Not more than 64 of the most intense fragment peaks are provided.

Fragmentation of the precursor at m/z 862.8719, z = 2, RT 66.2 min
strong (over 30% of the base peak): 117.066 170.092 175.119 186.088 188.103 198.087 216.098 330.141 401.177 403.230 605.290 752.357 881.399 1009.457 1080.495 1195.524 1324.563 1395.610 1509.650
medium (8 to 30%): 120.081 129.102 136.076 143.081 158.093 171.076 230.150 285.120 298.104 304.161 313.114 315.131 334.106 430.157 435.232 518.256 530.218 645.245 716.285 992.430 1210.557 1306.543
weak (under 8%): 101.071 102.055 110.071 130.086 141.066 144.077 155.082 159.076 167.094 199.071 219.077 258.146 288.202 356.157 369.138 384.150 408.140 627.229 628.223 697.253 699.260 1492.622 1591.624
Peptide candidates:
#1 [Carbamidomethyl]-SANAEDAQEFSDVER: 70%
Peak identities: 101.071 imm. Q | 102.055 imm. E | 117.066 a1 | 120.081 imm. F | 158.093 y1-NH3 | 175.119 y1 | 186.088 internal AN | 188.103 a2 | 198.087 b2-H2O | 216.098 b2 | 304.161 y2 | 313.114 b3-NH3 | 315.131 internal NAE | 330.141 b3 | 384.150 b4-NH3 | 401.177 b4 | 403.230 y3 | 430.157 internal NAED | 518.256 y4 | 530.218 b5 | 605.290 y5 | 628.223 b6-NH3 | 645.245 b6 | 699.260 b7-NH3 | 716.285 b7 | 752.357 y6 | 881.399 y7 | 992.430 y8-NH3 | 1009.457 y8 | 1080.495 y9 | 1195.524 y10 | 1306.543 y11-H2O | 1324.563 y11 | 1395.610 y12 | 1492.622 y13-NH3 | 1509.650 y13

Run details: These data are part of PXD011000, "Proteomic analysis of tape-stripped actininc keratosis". The sample was prepared from Homo sapiens. The sample: material: skin stratum corneum (tape strip); clinical group: actinic keratosis lesion. Enzyme used for proteolysis: trypsin. Fragmentation by HCD; spectra measured on Q Exactive.